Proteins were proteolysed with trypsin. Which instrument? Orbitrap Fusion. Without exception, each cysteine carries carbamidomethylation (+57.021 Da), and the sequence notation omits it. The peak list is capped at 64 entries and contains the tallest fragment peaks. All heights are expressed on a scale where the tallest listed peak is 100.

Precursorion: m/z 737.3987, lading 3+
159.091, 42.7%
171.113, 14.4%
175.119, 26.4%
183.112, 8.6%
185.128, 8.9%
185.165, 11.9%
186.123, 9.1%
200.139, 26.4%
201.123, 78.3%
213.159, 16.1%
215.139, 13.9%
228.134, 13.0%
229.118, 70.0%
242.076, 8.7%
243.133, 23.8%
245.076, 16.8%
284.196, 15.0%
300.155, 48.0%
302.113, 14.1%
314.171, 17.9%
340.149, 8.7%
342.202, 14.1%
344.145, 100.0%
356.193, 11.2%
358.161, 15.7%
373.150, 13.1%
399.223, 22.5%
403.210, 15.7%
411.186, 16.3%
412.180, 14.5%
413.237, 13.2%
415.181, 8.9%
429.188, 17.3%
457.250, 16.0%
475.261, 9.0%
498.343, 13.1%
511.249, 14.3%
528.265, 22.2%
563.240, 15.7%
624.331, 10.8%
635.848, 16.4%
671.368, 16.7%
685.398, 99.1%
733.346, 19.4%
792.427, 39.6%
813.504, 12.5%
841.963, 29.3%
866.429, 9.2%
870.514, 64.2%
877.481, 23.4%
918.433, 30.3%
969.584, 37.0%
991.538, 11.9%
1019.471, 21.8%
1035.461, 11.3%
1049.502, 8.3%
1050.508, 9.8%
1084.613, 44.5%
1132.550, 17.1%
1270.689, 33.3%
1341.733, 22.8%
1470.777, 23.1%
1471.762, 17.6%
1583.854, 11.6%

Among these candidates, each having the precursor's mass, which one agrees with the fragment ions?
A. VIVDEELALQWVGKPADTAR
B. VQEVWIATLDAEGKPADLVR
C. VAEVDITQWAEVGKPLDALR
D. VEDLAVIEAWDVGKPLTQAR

Candidate D. Matched b and y ions stand at 4 for A, 2 for B, 6 for C and 19 for D.

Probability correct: 99%
Matched peaks: 159.091 = W immonium, 171.113 = internal AV, 175.119 = y1, 185.128 = internal LA, 185.165 = internal VI-CO, 186.123 = internal GK, 201.123 = a2, 213.159 = internal VI, 215.139 = internal LT, 229.118 = b2, 243.133 = internal IE, 245.076 = internal ED, 284.196 = internal LAV, 300.155 = internal DLA, 302.113 = internal WD, 314.171 = internal IEA, 340.149 = internal EDL-H2O, 342.202 = internal VIE, 344.145 = b3, 358.161 = internal EDL, 373.150 = internal AWD, 399.223 = internal DLAV, 413.237 = internal AVIE, 457.250 = y4-H2O, 475.261 = y4, 528.265 = b5, 635.848 = y11++, 671.368 = y12++, 685.398 = y6, 792.427 = y14++, 841.963 = y15++, 870.514 = y8, 877.481 = y16++, 969.584 = y9, 991.538 = y18++, 1084.613 = y10, 1270.689 = y11, 1341.733 = y12, 1470.777 = y13, 1583.854 = y14